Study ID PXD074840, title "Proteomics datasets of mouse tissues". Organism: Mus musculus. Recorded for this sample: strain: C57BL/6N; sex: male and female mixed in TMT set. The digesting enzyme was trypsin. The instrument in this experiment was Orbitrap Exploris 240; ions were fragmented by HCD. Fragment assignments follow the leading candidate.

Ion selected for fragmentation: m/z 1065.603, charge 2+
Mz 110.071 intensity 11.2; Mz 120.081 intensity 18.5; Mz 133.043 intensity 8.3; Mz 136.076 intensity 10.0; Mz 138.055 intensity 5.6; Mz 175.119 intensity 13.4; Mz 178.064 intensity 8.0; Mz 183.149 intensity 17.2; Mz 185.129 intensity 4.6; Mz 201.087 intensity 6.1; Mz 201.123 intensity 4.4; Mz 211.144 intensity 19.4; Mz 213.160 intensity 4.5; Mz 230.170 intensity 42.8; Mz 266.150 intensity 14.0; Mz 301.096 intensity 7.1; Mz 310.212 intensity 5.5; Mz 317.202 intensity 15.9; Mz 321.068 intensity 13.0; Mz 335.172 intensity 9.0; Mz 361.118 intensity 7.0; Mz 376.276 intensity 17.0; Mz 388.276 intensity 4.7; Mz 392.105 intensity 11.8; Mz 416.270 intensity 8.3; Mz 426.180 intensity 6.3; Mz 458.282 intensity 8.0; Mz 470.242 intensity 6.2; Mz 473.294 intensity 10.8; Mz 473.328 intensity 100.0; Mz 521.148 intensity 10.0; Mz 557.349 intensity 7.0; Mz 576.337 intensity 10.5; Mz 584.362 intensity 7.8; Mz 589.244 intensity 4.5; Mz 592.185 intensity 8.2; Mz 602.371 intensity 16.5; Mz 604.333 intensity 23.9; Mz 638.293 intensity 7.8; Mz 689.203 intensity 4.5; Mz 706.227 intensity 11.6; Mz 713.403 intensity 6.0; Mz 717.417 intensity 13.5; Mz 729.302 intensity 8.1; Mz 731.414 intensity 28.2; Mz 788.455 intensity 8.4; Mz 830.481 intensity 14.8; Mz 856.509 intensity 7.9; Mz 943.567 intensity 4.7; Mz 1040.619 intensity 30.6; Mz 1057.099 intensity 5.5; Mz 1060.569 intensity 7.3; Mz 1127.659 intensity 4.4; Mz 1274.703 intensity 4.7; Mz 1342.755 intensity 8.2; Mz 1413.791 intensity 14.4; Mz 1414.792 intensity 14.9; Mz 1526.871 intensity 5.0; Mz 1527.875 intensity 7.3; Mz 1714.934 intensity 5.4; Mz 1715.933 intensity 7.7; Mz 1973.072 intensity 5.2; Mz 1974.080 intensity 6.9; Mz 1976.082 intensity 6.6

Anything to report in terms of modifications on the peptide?
Yes, the peptide bears a TMT 6/10/11-plex tag on the N-terminus.

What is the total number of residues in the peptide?
Number of residues: 19.

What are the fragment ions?
230.170 = whole tag, 604.333 = b(4), 317.202 = b(1), 1414.792 = y(14) isotope, 1413.791 = y(14), 717.417 = b(5), 175.119 = y(1), 473.294 = b(3), 576.337 = a(4), 788.455 = b(6), 416.270 = b(2), 1342.755 = y(13), 856.509 = y(7), 1715.933 = y(17) isotope, 1060.569 = b(10), 1527.875 = y(15) isotope, 470.242 = internal PMLQ, 1057.099 = p-NH3^2, 1714.934 = y(17), 1526.871 = y(15), 1274.703 = b(12), 388.276 = a(2), 1127.659 = y(10)

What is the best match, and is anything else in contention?
[TMT6plex]-SVGMIAGGTGITPMLQVIR - firm

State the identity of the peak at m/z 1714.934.
m/z 1714.934 represents y(17), namely the last 17 residues (GMIAGGTGITPMLQVIR), charge 1+.

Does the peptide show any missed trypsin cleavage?
None present.

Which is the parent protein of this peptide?
NADH-cytochrome b5 reductase 3 (Cyb5r3, Q9DCN2), residues 174 to 192.

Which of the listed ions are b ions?
b1, b2, b3, b4, b5, b6, b10 and b12.